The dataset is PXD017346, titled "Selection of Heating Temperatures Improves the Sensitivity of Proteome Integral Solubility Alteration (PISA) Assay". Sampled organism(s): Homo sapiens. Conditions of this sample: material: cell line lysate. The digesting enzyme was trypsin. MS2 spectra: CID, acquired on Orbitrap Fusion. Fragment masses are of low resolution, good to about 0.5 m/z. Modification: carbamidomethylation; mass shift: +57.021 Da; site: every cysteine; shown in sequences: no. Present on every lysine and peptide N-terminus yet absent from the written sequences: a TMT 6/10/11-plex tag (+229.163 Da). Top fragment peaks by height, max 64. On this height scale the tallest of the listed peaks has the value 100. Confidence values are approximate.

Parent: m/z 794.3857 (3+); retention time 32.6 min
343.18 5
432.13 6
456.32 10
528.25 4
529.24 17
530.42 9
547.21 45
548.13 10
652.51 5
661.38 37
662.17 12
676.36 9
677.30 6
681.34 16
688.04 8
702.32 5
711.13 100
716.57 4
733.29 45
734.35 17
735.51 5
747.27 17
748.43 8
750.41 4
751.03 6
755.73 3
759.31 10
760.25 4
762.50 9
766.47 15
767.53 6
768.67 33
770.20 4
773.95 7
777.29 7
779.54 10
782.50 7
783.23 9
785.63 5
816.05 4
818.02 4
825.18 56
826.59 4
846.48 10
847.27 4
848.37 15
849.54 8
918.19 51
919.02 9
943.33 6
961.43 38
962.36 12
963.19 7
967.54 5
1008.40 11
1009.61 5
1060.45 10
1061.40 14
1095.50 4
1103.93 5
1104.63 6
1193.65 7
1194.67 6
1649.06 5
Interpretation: EAVFATCGQQVDIWDEQR (prob. 99%)
Molecular formula: C100[13C]4H158N27[15N]O34S | Mass error: +1.4 ppm | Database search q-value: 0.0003 | From protein: DDB1- and CUL4-associated factor 13 (DCAF13, Q9NV06) | Residues: 168-185 | Precursor neutral mass: 2380.135 Da | Order not shown by the fragments: E1-V3, G8-Q9, E16-Q17
Matched peaks: 432.13 (y3+) | 547.21 (y4+) | 733.29 (y5+) | 846.48 (y6+) | 961.43 (y7+) | 1060.45 (y8+) | 818.02 (y13++) | 529.24 (b3+) | 676.36 (b4+) | 747.27 (b5+) | 848.37 (b6+) | 1008.40 (b7+) | 1193.65 (b9+) | 661.38 (b10++) | 711.13 (b11++) | 768.67 (b12++) | 825.18 (b13++) | 918.19 (b14++) | 1103.93 (b17++) | 943.33 (y7-H2O+) | 967.54 (y16-H2O++) | 759.31 (b12-H2O++) | 816.05 (b13-H2O++) | 548.13 (y4+ 13C) | 734.35 (y5+ 13C) | 748.43 (b5+ 13C) | 849.54 (b6+ 13C) | 962.36 (y7+ 13C) | 1194.67 (b9+ 13C)